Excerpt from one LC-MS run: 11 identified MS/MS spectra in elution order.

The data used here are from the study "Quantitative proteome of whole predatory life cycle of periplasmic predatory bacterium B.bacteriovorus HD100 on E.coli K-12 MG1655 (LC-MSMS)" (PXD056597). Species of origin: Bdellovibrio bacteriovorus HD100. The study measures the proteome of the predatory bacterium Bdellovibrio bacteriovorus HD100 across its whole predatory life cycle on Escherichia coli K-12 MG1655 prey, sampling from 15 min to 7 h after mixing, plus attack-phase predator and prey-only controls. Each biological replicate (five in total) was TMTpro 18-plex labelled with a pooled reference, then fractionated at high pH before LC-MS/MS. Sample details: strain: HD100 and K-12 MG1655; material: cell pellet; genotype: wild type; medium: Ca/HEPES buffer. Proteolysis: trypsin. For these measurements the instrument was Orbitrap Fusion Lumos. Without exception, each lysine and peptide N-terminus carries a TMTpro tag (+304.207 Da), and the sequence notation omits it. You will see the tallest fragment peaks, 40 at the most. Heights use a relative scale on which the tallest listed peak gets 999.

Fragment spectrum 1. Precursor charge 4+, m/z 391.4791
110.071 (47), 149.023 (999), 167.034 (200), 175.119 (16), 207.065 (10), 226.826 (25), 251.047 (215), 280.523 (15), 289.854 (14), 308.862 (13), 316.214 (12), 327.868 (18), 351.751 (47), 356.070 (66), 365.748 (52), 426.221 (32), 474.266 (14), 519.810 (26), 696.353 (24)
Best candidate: RAVVHGGGVNHR
Match probability: 90%
Also possible: none found
Bonds covered: 8 of 11 | Order taken from the database: R1-V3, N10-H11
Ions assigned:
m/z 110.071: imm H
m/z 175.119: y_1
m/z 289.854: b_5+++
m/z 308.862: b_6+++
m/z 316.214: b_3++
m/z 327.868: b_7+++
m/z 365.748: b_4++
m/z 426.221: y_3
m/z 519.810: b_8++
m/z 696.353: y_7

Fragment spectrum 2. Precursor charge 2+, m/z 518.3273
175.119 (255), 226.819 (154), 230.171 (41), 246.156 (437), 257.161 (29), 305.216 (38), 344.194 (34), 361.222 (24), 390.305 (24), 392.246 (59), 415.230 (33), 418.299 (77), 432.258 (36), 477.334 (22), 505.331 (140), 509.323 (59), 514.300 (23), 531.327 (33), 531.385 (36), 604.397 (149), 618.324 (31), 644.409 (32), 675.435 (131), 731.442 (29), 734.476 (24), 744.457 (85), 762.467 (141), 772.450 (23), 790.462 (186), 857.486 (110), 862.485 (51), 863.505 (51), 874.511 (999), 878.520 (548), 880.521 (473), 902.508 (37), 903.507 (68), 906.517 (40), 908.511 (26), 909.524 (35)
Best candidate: SLVASVR
Match probability: 99%
Also possible: none found
Bonds covered: 6 of 6 | Order taken from the database: none
Ions assigned:
m/z 175.119: y_1
m/z 257.161: y_2-NH3
m/z 305.216: tag ion
m/z 344.194: y_3-NH3
m/z 361.222: y_3
m/z 392.246: b_1
m/z 415.230: y_4-NH3
m/z 432.258: y_4
m/z 477.334: a_2
m/z 505.331: b_2
m/z 509.323: prec-H2O++
m/z 514.300: y_5-NH3
m/z 531.327: y_5
m/z 604.397: b_3
m/z 644.409: y_6
m/z 675.435: b_4
m/z 734.476: a_5
m/z 744.457: b_5-H2O
m/z 762.467: b_5

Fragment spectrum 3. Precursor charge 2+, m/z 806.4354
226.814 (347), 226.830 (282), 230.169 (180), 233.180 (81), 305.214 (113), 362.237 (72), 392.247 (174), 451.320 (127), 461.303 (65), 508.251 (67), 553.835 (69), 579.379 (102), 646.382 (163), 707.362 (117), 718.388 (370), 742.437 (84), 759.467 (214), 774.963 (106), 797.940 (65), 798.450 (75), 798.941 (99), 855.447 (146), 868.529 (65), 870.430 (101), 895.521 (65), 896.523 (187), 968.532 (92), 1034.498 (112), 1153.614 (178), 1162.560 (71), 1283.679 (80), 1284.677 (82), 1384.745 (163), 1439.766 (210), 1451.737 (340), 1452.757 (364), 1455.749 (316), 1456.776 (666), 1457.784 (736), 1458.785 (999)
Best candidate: SWEYYQK
Match probability: 90%
Also possible: none found
Bonds covered: 5 of 6 | Order taken from the database: W2-E3
Ions assigned:
m/z 305.214: tag ion
m/z 392.247: b_1
m/z 451.320: y_1
m/z 579.379: y_2
m/z 707.362: b_3
m/z 742.437: y_3
m/z 870.430: b_4

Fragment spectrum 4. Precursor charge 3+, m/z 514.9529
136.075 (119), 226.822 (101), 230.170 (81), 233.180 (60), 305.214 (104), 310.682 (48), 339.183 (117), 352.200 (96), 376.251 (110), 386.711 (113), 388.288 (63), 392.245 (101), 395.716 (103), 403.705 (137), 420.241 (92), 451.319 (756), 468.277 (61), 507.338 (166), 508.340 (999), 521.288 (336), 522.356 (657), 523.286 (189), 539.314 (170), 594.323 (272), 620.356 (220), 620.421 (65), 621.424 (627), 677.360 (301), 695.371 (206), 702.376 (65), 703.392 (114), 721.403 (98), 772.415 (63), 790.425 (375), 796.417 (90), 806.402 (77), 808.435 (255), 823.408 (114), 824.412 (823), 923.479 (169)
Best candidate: AYYENFK
Match probability: 85%
Also possible: none found
Bonds covered: 4 of 6 | Order taken from the database: E4-F6
Ions assigned:
m/z 136.075: imm Y
m/z 305.214: tag ion
m/z 376.251: b_1
m/z 451.319: y_1
m/z 539.314: b_2
m/z 702.376: b_3
Probable co-eluting peptide: SMATEVIGK (3+), giving y_2 508.340, b_2 523.286, b_3 594.323, y_3 621.424, b_4 695.371, b_5 824.412, b_6 923.479

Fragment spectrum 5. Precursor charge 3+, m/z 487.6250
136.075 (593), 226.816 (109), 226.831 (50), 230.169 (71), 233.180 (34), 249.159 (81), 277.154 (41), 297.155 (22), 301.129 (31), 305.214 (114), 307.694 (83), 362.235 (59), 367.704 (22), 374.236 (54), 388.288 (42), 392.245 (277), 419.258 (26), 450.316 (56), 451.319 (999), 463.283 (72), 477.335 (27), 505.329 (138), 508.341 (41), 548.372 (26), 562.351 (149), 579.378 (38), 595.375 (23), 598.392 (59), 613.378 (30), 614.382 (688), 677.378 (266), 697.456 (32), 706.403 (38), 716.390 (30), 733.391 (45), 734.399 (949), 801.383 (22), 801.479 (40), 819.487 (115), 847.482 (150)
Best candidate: SLGDGLYK
Match probability: 99%
Also possible: none found
Bonds covered: 7 of 7 | Order taken from the database: none
Ions assigned:
m/z 136.075: imm Y
m/z 249.159: LY-CO internal
m/z 277.154: LY internal
m/z 305.214: tag ion
m/z 307.694: y_2++
m/z 392.245: b_1
m/z 451.319: y_1
m/z 477.335: a_2
m/z 505.329: b_2
m/z 562.351: b_3
m/z 614.382: y_2
m/z 677.378: b_4
m/z 706.403: a_5
m/z 716.390: b_5-H2O
m/z 734.399: b_5
m/z 819.487: a_6
m/z 847.482: b_6

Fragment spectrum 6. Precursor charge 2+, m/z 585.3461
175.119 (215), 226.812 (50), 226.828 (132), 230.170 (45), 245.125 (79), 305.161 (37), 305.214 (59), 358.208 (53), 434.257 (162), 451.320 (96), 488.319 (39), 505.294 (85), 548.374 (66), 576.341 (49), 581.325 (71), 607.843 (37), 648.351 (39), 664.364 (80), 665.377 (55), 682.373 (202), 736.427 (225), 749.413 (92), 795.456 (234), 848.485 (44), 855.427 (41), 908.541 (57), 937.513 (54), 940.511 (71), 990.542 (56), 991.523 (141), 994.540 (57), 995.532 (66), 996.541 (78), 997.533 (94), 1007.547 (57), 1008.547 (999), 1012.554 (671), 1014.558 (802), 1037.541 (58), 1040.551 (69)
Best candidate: EFTLLSR
Match probability: 99%
Also possible: none found
Bonds covered: 6 of 6 | Order taken from the database: none
Ions assigned:
m/z 175.119: y_1
m/z 245.125: y_2-NH3
m/z 305.214: tag ion
m/z 358.208: y_3-NH3
m/z 434.257: b_1
m/z 488.319: y_4
m/z 576.341: prec-H2O++
m/z 581.325: b_2
m/z 664.364: b_3-H2O
m/z 682.373: b_3
m/z 795.456: b_4
m/z 908.541: b_5

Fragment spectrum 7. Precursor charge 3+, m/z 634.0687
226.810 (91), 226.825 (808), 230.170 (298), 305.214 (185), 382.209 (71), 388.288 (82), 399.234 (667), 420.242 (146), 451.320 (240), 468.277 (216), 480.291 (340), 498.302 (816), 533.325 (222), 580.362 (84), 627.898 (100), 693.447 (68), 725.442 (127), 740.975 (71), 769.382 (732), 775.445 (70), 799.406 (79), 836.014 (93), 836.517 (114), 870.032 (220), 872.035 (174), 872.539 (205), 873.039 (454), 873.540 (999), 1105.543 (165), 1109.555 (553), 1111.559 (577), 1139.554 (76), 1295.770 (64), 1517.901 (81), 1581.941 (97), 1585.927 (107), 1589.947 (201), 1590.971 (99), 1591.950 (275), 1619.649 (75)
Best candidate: DLIEKIEK
Match probability: 90%
Also possible: none found
Bonds covered: 7 of 7 | Order taken from the database: none
Ions assigned:
m/z 305.214: tag ion
m/z 420.242: b_1
m/z 451.320: y_1
m/z 533.325: b_2
m/z 580.362: y_2
m/z 627.898: y_5++
m/z 693.447: y_3
m/z 725.442: b_7++
m/z 740.975: y_7++
m/z 775.445: b_4

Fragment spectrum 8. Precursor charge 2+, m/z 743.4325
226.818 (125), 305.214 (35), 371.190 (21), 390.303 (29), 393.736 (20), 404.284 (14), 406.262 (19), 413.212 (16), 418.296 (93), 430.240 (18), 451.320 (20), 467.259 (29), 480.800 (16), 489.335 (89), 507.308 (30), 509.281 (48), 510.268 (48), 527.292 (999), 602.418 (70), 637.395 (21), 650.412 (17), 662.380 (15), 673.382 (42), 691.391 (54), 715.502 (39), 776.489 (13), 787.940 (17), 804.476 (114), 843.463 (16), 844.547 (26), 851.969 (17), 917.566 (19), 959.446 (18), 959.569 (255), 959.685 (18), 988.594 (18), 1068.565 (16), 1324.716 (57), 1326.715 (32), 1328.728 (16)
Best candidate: LALLEDPPASR
Match probability: 99%
Also possible: none found
Bonds covered: 7 of 10 | Order taken from the database: P8-R11
Ions assigned:
m/z 305.214: tag ion
m/z 390.303: a_1
m/z 413.212: y_4-NH3
m/z 418.296: b_1
m/z 430.240: y_4
m/z 489.335: b_2
m/z 509.281: y_5-H2O
m/z 510.268: y_5-NH3
m/z 527.292: y_5
m/z 602.418: b_3
m/z 715.502: b_4
m/z 844.547: b_5
m/z 959.569: b_6
m/z 1068.565: y_10

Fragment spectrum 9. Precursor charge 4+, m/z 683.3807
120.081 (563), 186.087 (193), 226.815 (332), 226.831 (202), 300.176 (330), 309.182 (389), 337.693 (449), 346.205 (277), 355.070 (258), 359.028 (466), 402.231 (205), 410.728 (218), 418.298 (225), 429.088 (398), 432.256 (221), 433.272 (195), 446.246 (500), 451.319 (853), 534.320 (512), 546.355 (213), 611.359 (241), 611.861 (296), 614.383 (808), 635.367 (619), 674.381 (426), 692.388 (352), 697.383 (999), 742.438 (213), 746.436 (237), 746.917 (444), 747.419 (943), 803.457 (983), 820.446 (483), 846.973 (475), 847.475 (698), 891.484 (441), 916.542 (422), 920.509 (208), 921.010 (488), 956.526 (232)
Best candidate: AGTTGQAFSLVGDKDIESLGR
Match probability: 99%
Also possible: none found
Bonds covered: 14 of 20 | Order taken from the database: A1-G2, K14-D15, I16-E17, S18-R21
Ions assigned:
m/z 120.081: imm F
m/z 186.087: GQ internal
m/z 337.693: y_6++
m/z 432.256: y_4
m/z 433.272: b_2
m/z 446.246: y_9+++
m/z 534.320: b_3
m/z 611.359: y_8++
m/z 611.861: y_8++ M+1
m/z 635.367: b_4
m/z 674.381: y_6
m/z 692.388: b_5
m/z 697.383: y_10++
m/z 746.917: y_11++
m/z 803.457: y_12++
m/z 820.446: b_6
m/z 846.973: y_13++
m/z 847.475: y_13++ M+1
m/z 891.484: b_7
m/z 920.509: y_14++

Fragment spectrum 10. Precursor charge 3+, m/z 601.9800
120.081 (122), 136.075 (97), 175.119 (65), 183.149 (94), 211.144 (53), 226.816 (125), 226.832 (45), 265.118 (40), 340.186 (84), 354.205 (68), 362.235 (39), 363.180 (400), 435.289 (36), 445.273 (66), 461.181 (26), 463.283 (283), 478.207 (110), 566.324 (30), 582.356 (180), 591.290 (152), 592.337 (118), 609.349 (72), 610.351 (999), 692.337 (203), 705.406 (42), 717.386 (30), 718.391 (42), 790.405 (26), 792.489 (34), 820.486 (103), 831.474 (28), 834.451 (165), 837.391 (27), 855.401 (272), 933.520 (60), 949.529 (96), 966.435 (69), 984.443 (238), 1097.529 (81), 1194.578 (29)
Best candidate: GTFPLEYTLDGMR
Match probability: 99%
Also possible: none found
Bonds covered: 11 of 12 | Order taken from the database: G11-M12
Ions assigned:
m/z 120.081: imm F
m/z 136.075: imm Y
m/z 175.119: y_1
m/z 183.149: PL-CO internal
m/z 211.144: PL internal
m/z 265.118: YT internal
m/z 340.186: PLE internal
m/z 362.235: b_1
m/z 363.180: y_3
m/z 435.289: a_2
m/z 445.273: b_2-H2O
m/z 461.181: y_4-NH3
m/z 463.283: b_2
m/z 478.207: y_4
m/z 582.356: a_3
m/z 591.290: y_5
m/z 592.337: b_3-H2O
m/z 610.351: b_3
m/z 692.337: y_6
m/z 792.489: a_5
m/z 820.486: b_5
m/z 837.391: y_7-H2O
m/z 855.401: y_7
m/z 949.529: b_6
m/z 966.435: y_8-H2O
m/z 984.443: y_8
m/z 1097.529: y_9
m/z 1194.578: y_10

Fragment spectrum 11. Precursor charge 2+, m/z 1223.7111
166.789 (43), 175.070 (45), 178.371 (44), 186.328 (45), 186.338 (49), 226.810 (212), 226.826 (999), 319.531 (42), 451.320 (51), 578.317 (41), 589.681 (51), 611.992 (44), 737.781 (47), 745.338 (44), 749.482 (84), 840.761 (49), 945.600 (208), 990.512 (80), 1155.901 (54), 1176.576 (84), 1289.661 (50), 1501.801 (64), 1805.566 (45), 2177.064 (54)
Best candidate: DASGANAVGEILVPVGQLK
Match probability: 90%
Also possible: none found
Bonds covered: 6 of 18 | Order taken from the database: D1-V8, G9-E10, L12-V13, P14-V15, G16-L18
Ions assigned:
m/z 451.320: y_1
m/z 749.482: y_4
m/z 945.600: y_6
m/z 990.512: b_8
m/z 1176.576: b_10
m/z 1289.661: b_11
m/z 1501.801: b_13